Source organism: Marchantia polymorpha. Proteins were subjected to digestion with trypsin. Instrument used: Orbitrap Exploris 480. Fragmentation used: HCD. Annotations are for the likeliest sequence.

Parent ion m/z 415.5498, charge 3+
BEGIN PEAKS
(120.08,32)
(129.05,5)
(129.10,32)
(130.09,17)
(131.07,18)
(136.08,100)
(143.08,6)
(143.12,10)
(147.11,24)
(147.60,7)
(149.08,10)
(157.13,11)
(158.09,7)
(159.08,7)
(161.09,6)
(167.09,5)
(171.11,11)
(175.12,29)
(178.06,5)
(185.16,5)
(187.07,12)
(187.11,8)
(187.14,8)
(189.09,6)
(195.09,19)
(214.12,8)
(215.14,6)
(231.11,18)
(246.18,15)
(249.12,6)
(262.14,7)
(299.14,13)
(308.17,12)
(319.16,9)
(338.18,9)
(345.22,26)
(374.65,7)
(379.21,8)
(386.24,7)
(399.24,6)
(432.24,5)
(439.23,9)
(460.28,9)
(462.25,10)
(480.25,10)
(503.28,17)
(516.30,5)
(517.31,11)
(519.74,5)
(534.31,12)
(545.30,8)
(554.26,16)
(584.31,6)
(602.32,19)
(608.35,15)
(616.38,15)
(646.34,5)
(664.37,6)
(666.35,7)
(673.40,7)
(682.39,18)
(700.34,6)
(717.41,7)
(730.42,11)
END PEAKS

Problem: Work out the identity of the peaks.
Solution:
* 136.08 = Y immonium
* 158.09 = y1-NH3
* 167.09 = a2
* 175.12 = y1
* 195.09 = b2
* 308.17 = b3
* 345.22 = y3
* 379.21 = b4
* 399.24 = y4-NH3
* 462.25 = b5-H2O
* 480.25 = b5
* 545.30 = y5
* 584.31 = y6-H2O
* 602.32 = y6
* 700.34 = b7

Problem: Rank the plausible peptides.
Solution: GHLATYGEAGLR
Confidence in the match: very strong, 99%

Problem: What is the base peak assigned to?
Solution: The ion Y immonium gives the peak at m/z 136.08; it corresponds to the immonium ion of tyrosine.